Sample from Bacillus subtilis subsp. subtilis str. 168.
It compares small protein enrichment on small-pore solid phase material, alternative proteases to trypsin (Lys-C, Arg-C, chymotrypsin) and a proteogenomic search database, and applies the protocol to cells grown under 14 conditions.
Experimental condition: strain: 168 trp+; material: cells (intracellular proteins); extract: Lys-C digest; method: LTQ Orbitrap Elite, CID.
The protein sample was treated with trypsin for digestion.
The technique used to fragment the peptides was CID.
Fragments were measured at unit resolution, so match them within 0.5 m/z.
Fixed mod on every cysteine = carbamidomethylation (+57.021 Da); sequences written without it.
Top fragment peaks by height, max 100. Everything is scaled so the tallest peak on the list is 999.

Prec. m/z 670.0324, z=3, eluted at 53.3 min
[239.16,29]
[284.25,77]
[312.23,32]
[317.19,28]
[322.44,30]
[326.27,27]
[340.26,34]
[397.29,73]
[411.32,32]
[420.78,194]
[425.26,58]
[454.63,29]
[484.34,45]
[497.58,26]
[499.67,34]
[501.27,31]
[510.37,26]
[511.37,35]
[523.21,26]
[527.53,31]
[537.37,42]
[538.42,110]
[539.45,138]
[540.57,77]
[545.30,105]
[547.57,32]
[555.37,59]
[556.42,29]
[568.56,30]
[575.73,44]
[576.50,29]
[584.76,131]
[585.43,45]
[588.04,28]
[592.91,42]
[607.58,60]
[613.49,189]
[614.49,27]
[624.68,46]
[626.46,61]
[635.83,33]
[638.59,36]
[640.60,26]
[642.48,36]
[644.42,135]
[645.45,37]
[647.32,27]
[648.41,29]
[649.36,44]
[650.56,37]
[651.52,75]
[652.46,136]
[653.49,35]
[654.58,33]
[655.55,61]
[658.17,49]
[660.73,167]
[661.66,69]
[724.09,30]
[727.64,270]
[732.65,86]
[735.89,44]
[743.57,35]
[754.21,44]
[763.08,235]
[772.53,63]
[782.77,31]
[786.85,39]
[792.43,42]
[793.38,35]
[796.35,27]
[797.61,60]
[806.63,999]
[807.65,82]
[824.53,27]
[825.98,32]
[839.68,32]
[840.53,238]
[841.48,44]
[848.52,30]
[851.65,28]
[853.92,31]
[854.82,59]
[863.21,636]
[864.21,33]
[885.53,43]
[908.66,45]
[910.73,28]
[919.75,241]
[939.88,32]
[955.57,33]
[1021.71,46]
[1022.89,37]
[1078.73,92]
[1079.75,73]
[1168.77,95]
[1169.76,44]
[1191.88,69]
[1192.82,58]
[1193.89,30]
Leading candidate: GLLISAIRDNDPVVFLEH
Confidence: 99%
Mods: none | Elemental formula: C91H146N24O27 | Precursor mass error: -1.8 ppm | Bonds covered: 10 of 17 | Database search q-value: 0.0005 | Neutral mass: 2007.075 Da | Residues the ladder does not order: G1-L2, I7-R8, D9-N10, P12-V13, F15-H18
Fragment matches: {"284.25": "b3", "397.29": "b4", "420.78": "y7^2+", "484.34": "b5", "537.37": "b6-H2O", "538.42": "b6-NH3 or y14^3+", "545.30": "y4", "555.37": "b6", "556.42": "b6 13C", "584.76": "b11^2+", "613.49": "y16^3+", "644.42": "y5", "645.45": "y5 13C", "727.64": "y12^2+", "732.65": "b14^2+", "763.08": "y13^2+", "806.63": "y14^2+", "824.53": "b8", "840.53": "y7", "841.48": "y7 13C", "863.21": "y15^2+", "919.75": "y16^2+", "955.57": "y8", "1168.77": "b11", "1169.76": "b11 13C"}